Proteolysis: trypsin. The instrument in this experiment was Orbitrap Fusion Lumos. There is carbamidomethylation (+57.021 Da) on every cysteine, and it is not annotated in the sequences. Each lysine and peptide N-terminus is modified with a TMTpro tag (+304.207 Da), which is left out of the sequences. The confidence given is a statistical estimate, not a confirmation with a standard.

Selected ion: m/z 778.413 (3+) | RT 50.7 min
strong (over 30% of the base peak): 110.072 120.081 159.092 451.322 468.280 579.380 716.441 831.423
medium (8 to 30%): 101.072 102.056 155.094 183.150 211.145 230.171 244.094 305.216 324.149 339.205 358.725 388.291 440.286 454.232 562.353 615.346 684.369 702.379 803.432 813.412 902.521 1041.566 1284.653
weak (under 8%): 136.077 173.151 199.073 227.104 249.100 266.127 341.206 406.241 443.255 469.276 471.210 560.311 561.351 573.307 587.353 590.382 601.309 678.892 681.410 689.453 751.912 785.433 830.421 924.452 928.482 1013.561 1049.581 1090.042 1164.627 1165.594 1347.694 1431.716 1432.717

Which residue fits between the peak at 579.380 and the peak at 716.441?
gap=137.061; residue=histidine (H); residue mass=137.059

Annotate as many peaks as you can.
451.322 y1 +K
579.380 y2 +Q
716.441 y3 +H
358.725 y3²⁺
902.521 y4 +W
1049.581 y5 +F
1164.627 y6 +D
751.912 y9²⁺ +PLQ
468.280 b1 +Y
615.346 b2 +F
702.379 b3 +S
831.423 b4 +E
928.482 b5 +P
1041.566 b6 +L
1284.653 b8 +QD
1431.716 b9 +F
562.353 y2-NH3
443.255 y4-NH3²⁺
684.369 b3-H2O
813.412 b4-H2O
440.286 a1
587.353 a2
803.432 a4
1013.561 a6
183.150 int(PL-CO)
211.145 int(PL)
227.104 int(EP)
244.094 int(QD)
266.127 int(HQ)
324.149 int(WH)
339.205 int(PLQ)
454.232 int(PLQD)
101.072 imm Q
102.056 imm E
110.072 imm H
120.081 imm F
136.077 imm Y
159.092 imm W
305.216 cleaved tag
1432.717 b9 iso1

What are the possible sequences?
YFSEPLQDFWHQK
Confidence: 0.99
Other contenders: n/a

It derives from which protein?
Nischarin (Nisch, Q80TM9), residues 1287 to 1299.

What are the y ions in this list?
y1, y2, y3, y4, y5, y6 and y9.

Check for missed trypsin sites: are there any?
There are none.